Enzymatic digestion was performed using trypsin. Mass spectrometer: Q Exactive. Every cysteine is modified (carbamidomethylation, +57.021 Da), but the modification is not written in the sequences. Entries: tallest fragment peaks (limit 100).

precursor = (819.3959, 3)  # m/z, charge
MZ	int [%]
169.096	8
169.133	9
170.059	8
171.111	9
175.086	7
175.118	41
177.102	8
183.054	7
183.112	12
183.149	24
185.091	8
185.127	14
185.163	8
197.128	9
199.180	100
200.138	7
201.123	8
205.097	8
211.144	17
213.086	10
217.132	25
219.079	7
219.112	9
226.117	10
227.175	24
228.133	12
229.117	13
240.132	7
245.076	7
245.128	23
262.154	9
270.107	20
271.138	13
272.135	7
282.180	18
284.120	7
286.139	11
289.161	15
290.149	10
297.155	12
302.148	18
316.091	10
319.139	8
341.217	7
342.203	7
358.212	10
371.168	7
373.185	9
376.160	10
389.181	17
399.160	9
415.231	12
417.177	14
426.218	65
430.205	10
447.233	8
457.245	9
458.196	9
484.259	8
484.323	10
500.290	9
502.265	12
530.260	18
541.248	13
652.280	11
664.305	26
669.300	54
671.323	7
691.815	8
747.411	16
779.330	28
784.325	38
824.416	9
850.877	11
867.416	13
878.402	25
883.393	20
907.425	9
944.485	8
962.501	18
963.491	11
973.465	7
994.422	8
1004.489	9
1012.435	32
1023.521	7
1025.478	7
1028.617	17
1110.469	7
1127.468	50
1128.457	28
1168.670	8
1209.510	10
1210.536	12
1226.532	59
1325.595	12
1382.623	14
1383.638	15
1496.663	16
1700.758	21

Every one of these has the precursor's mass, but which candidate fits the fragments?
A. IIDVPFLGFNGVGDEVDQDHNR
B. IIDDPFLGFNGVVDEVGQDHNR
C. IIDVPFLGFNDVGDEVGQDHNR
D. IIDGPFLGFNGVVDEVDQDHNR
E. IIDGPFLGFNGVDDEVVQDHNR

Best fit: D

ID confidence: 0.99
Labelled peaks: 171.111 = int LG, 175.118 = y1, 199.180 = a2, 201.123 = int ID-CO, 205.097 = y3-NH3++, 217.132 = int PF-CO, 227.175 = b2, 229.117 = int ID, 245.076 = int DE, 245.128 = int PF, 270.107 = int DGP, 271.138 = int NGV, 272.135 = y2-NH3, 286.139 = int IDG, 289.161 = y2, 302.148 = int GPF, 319.139 = int GFN, 342.203 = b3, 358.212 = int PFL, 376.160 = int GFNG, 415.231 = int GPFL, 417.177 = int DGPF, 426.218 = y3, 541.248 = y4, 652.280 = y5-NH3, 669.300 = y5, 691.815 = y12++, 784.325 = y6, 850.877 = y15++, 883.393 = y7, 907.425 = y16++, 994.422 = y8-H2O, 1012.435 = y8, 1127.468 = y9, 1209.510 = y10-NH3, 1226.532 = y10, 1325.595 = y11, 1382.623 = y12, 1383.638 = y12 iso1, 1496.663 = y13, 1700.758 = y15